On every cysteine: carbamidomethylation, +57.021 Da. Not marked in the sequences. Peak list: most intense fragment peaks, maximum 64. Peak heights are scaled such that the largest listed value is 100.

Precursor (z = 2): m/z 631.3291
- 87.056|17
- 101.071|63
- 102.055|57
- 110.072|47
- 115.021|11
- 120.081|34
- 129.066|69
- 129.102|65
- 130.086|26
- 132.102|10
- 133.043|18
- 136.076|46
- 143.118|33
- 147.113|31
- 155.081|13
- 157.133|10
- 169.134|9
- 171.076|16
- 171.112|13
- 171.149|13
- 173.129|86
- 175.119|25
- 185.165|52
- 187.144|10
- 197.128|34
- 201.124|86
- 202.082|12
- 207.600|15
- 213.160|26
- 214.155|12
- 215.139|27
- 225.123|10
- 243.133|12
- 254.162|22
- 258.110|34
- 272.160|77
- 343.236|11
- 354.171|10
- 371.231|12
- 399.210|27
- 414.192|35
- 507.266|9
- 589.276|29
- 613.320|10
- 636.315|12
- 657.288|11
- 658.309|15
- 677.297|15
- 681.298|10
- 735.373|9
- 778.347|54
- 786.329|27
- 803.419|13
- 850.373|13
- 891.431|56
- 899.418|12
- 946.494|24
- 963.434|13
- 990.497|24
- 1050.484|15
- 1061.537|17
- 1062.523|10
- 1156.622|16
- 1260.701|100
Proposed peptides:
1. SLAVLTYDHSR, probability 99%
Mods: none; Intensity explained: 34%; Bonds covered: 7 of 10; From protein: Receptor-type tyrosine-protein phosphatase N2 (Ptprn2, P80560); Protein positions: 762-772; Protein's organism: Mus musculus
Fragment annotation: 110.072 (immonium H), 136.076 (immonium Y), 173.129 (a2), 175.119 (y1), 201.124 (b2), 272.160 (b3), 343.236 (a4), 371.231 (b4), 399.210 (y3), 677.297 (y5), 778.347 (y6), 891.431 (y7), 990.497 (y8), 1061.537 (y9), 1156.622 (y10-H2O)

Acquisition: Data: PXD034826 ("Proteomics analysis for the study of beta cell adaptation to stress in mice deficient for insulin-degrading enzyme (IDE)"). The specimen is from Mus musculus. Conditions of this sample: strain: NOD; material: pancreatic islets. Protease for the digest: trypsin. Analysis was carried out on timsTOF. Where isotope peaks gave a fragment's charge, it was converted to its singly charged m/z.